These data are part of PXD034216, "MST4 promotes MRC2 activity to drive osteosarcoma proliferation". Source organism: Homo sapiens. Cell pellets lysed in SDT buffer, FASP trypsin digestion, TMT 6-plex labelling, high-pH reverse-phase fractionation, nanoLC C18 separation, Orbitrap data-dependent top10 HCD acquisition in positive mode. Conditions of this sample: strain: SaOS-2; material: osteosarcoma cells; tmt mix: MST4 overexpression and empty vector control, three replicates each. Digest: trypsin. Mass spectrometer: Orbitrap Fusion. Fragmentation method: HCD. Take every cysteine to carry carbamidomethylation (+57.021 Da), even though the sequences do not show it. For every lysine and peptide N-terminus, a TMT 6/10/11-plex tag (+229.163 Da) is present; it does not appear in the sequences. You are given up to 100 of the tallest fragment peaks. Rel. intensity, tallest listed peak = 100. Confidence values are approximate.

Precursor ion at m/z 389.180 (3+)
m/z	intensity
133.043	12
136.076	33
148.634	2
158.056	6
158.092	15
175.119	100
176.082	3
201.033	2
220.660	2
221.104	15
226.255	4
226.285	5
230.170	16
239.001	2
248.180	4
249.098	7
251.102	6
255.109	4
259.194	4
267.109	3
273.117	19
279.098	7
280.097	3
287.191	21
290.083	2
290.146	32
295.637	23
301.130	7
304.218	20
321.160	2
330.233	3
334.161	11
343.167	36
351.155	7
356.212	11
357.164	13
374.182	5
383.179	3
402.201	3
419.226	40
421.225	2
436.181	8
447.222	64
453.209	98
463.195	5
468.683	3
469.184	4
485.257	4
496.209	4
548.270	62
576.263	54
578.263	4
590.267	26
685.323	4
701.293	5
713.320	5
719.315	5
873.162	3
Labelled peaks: C(cam) immonium at 133.043 | Y immonium at 136.076 | y_1-NH3 at 158.092 | y_1 at 175.119 | intact tag at 230.170 | EH-H2O internal at 249.098 | YD-CO internal at 251.102 | a_1 at 259.194 | EH internal at 267.109 | y_2-NH3 at 273.117 | YD internal at 279.098 | b_1 at 287.191 | y_2 at 290.146 | y_4²⁺ at 295.637 | HY internal at 301.130 | y_5-H2O²⁺ at 351.155 | b_4²⁺ at 357.164 | parent-H2O³⁺ at 383.179 | a_2 at 419.226 | y_3-NH3 at 436.181 | b_2 at 447.222 | y_3 at 453.209 | b_6²⁺ at 496.209 | a_3 at 548.270 | b_3 at 576.263 | y_4 at 590.267 | a_4 at 685.323 | y_5-H2O at 701.293 | b_4 at 713.320 | y_5 at 719.315
Potential peptides: {"GCEHYDR": "99%"}
PTMs: only the fixed ones; Calculated mass: 1164.5185 Da; Matched intensity: 81%; Bond coverage: 6 of 6; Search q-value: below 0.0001; Protein match: RING finger and CHY zinc finger domain-containing protein 1 (RCHY1, Q96PM5); Position in protein: 19-25; Species: Homo sapiens